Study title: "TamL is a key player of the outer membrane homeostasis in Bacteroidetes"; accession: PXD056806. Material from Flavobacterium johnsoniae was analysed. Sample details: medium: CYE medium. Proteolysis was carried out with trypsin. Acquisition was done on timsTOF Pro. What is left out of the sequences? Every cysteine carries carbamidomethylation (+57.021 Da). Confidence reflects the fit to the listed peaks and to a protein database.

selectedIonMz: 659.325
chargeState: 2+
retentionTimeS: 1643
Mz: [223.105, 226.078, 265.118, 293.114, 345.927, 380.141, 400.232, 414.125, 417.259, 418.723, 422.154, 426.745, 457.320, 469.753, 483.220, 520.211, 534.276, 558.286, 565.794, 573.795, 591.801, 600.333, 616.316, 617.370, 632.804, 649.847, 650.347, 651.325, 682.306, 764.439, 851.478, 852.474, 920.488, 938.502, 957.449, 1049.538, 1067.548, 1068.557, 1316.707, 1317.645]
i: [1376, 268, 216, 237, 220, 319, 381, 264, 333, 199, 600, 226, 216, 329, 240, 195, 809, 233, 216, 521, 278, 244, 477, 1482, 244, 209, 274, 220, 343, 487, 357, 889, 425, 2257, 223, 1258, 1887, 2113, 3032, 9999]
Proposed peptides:
#1 SYESSFSINKR (confidence 0.99)
Modified residues: none
Molecular formula: C57H88N16O20
Theoretical neutral mass: 1316.6361 Da
Intensity explained: 70%
Observed mass: 1316.635 Da
Peak identities: 417.259 is y3 | 617.370 is y5 | 764.439 is y6 | 851.478 is y7 | 938.502 is y8 | 469.753 is y8++ | 1067.548 is y9 | 534.276 is y9++ | 380.141 is b3 | 400.232 is y3-NH3 | 920.488 is y8-H2O | 1049.538 is y9-H2O | 223.105 is a2 | 1317.645 is precursor | 1068.557 is y9 isotope